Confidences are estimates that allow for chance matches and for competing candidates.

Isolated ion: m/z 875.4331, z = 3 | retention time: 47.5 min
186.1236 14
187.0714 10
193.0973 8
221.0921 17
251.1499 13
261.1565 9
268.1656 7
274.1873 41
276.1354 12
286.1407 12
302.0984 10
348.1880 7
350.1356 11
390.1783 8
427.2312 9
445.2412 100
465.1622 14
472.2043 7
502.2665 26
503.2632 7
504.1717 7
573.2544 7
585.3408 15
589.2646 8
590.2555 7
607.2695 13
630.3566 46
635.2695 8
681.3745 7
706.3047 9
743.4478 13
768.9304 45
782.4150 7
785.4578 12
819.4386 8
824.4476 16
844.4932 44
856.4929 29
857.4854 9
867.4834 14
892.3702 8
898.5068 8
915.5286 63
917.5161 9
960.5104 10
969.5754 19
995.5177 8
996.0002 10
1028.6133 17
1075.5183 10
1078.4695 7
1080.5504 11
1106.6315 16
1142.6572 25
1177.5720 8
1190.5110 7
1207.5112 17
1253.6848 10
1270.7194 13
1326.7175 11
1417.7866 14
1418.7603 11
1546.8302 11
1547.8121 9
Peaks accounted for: internal GE = 187.0714, a2 = 193.0973, b2 = 221.0921, y2 = 261.1565, internal FQ = 276.1354, internal DGL = 286.1407, internal GED = 302.0984, y3 = 348.1880, b3 = 350.1356, internal FQN = 390.1783, y4-H2O = 427.2312, y4 = 445.2412, b4 = 465.1622, internal FQNL = 503.2632, b5-H2O = 504.1717, a6 = 607.2695, y5 = 630.3566, b6 = 635.2695, b7 = 706.3047, y6 = 743.4478, y7 = 844.4932, b9 = 892.3702, y8-NH3 = 898.5068, y8 = 915.5286, y18^2 = 995.5177, y9 = 1028.6133, b11 = 1078.4695, y10 = 1142.6572, b12 = 1207.5112, y11-NH3 = 1253.6848, y11 = 1270.7194, y12 = 1417.7866, y13 = 1546.8302
Proposed peptide: YGEDGLAGESVEFQNLATLK[Carbamidomethyl]PSNK [leaning, 75%]
Neutral mass: 2623.277 Da

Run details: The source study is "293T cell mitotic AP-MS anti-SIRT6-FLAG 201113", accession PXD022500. The biological source of the sample is Homo sapiens. Experimental condition: strain: HEK293T; material: cells; treatment: paclitaxel (mitotic arrest); time: mitosis; medium: DMEM with 10% fetal bovine serum; extract: anti-FLAG immunoprecipitation, in-gel digest. Protease used: trypsin. MS instrument: Q Exactive HF | fragmentation: HCD.